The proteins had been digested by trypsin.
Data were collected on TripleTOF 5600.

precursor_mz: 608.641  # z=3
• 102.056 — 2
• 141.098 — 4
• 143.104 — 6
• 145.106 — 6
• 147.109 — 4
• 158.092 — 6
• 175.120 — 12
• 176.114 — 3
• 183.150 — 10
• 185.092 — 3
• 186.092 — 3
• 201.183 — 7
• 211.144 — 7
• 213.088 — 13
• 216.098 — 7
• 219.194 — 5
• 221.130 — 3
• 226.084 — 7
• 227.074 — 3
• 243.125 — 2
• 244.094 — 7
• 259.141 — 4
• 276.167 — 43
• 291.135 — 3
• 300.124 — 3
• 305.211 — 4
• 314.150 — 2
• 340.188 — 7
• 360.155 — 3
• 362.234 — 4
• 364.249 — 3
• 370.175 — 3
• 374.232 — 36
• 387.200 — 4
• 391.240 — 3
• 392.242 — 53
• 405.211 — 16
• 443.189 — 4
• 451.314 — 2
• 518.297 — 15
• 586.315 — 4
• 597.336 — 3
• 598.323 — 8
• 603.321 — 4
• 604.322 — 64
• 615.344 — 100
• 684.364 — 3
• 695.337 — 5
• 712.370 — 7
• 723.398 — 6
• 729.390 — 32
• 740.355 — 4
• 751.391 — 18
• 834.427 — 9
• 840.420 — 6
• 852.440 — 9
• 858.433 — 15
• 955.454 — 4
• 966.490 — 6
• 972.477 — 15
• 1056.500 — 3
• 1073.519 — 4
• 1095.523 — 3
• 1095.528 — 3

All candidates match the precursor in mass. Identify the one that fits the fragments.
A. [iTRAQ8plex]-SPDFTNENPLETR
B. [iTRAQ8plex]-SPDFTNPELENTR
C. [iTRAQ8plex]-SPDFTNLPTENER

Best fit: A
The matched b and y ions number 15 for A, 10 for B and 9 for C.

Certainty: very strong
Peaks accounted for:
102.06,imm. E
158.09,y1-NH3
175.12,y1
183.15,int(PL-CO)
185.09,int(PD-CO)
211.14,int(PL)
213.09,int(PD)
216.10,int(TN)
226.08,int(NE-H2O)
244.09,int(NE)
259.14,y2-NH3
276.17,y2
305.21,tag ion
340.19,int(PLE)
360.16,int(PDF)
364.25,a1
387.20,y3-H2O
392.24,b1
405.21,y3
518.30,y4
586.32,b3-H2O
597.34,y5-H2O
598.32,y5-NH3
604.32,b3
615.34,y5
712.37,y6-NH3
723.40,a4
729.39,y6
751.39,b4
834.43,b5-H2O
840.42,y7-H2O
852.44,b5
858.43,y7
955.45,y8-NH3
966.49,b6
972.48,y8
1056.50,y9-NH3
1073.52,y9
1095.53,b7